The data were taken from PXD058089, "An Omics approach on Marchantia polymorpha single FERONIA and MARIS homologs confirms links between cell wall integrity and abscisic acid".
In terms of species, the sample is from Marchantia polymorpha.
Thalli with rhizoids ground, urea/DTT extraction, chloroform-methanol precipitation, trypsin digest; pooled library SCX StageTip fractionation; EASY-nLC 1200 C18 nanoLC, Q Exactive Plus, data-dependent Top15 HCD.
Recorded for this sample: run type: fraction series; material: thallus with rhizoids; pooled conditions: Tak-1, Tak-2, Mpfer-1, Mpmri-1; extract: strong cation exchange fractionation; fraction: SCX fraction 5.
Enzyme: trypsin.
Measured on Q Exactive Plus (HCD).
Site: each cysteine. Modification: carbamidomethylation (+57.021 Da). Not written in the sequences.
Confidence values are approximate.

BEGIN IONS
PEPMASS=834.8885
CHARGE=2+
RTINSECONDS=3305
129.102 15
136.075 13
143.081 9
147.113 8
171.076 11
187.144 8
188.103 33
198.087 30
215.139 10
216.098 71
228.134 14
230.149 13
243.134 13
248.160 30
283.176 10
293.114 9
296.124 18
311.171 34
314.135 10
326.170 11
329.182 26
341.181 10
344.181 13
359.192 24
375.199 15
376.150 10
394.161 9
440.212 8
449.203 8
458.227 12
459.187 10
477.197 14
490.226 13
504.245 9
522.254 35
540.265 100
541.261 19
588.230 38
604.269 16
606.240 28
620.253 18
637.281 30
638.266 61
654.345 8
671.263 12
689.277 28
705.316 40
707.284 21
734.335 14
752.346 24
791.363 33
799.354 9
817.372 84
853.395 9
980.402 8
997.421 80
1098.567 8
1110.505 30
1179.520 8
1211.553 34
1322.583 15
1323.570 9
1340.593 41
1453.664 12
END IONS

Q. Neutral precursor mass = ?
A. 1667.762 Da; that is (m/z − 1.00728) times 2.

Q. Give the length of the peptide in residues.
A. It contains 14 residues.

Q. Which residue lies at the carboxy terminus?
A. K, that is, lysine.

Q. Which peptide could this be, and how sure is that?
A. NTIETLYETNDNNK
Conf.: 0.99
Runners-up: none

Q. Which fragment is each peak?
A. 129.102 is y1-18; 136.075 is immonium Y; 147.113 is y1; 187.144 is internal-TI-28; 188.103 is a2; 198.087 is b2-18; 215.139 is internal-TI; 216.098 is b2; 243.134 is internal-IE; 293.114 is internal-YE; 311.171 is b3-18; 326.170 is internal-TIE-18; 329.182 is b3; 344.181 is internal-TIE; 375.199 is y3; 376.150 is internal-YET-18; 394.161 is internal-YET; 440.212 is b4-18; 458.227 is b4; 490.226 is y4; 541.261 is b5-18; 604.269 is y5; 654.345 is b6-18; 705.316 is y6; 980.402 is y8-17; 997.421 is y8; 1110.505 is y9; 1211.553 is y10; 1322.583 is y11-18; 1323.570 is y11-17; 1340.593 is y11

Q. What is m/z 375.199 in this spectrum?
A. It is y3 at m/z 375.199: the last 3 residues (NNK), charge 1+.

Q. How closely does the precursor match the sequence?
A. Error in ppm: -0.8 (calculated m/z 834.8892).